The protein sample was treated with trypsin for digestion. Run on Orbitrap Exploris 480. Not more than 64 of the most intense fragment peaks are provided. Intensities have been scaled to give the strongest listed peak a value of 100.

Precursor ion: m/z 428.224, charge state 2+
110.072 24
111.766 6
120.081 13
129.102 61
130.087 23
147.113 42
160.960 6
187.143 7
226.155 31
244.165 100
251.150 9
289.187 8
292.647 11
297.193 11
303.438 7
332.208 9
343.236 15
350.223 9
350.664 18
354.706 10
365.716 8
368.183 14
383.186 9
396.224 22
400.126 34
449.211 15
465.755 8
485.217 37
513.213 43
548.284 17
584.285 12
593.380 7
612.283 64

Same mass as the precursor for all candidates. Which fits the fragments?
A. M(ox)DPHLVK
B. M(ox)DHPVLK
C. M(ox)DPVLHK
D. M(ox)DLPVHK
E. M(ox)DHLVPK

Option E, M(ox)DHLVPK. For the b and y ions, the match counts are 4 for A, 5 for B, 4 for C, 4 for D and 9 for E.

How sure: almost certain, 99%
What each peak is: y1 147.11, y2 244.17, y3 343.24, y5 593.38, y5^2+ 297.19, y6^2+ 354.71, b3 400.13, b4 513.21, b5 612.28, y1-18 129.10, y1-17 130.09, y2-18 226.16, b4-64 449.21, b5-64 548.28, a4 485.22, a5 584.29, parent-64^2+ 396.22, HL internal 251.15, imm H 110.07